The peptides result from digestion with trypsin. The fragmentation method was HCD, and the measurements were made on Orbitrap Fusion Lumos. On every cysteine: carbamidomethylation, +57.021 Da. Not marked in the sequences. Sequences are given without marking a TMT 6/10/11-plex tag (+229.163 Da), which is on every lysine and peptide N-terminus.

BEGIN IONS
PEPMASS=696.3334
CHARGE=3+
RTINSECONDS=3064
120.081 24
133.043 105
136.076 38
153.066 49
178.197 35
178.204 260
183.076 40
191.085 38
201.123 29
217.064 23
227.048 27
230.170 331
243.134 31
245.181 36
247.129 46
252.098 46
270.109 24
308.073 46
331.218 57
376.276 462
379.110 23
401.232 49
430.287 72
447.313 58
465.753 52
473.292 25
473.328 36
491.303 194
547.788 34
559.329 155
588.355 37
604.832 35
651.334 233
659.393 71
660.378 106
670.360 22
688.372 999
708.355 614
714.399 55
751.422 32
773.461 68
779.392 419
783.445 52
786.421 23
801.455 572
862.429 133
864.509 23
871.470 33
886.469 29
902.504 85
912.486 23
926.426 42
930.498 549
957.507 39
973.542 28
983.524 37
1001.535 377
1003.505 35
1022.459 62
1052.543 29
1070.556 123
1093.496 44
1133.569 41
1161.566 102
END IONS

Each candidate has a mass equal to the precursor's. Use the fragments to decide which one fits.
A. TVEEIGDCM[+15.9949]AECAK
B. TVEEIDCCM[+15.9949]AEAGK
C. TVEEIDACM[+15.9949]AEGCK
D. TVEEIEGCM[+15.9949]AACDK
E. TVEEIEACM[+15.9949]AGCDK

Answer: E
In terms of matched b and y ions, the counts are 7 for A, 6 for B, 6 for C, 9 for D and 14 for E.

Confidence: secure, 99%
What each peak is: 133.04 immonium C(cam), 230.17 intact tag, 243.13 int. EI, 308.07 int. CM[+15.9949], 331.22 b(1), 376.28 y(1), 379.11 int. ACM[+15.9949], 430.29 b(2), 473.29 y(2)-H2O, 491.30 y(2), 559.33 b(3), 651.33 y(3), 660.38 a(4), 670.36 b(4)-H2O, 688.37 b(4), 708.36 y(4), 773.46 a(5), 779.39 y(5), 783.45 b(5)-H2O, 801.46 b(5), 862.43 y(6)-CH4SO, 902.50 a(6), 912.49 b(6)-H2O, 926.43 y(6), 930.50 b(6), 973.54 a(7), 983.52 b(7)-H2O, 1001.54 b(7), 1022.46 y(7)-CH4SO, 1093.50 y(8)-CH4SO, 1133.57 a(8), 1161.57 b(8)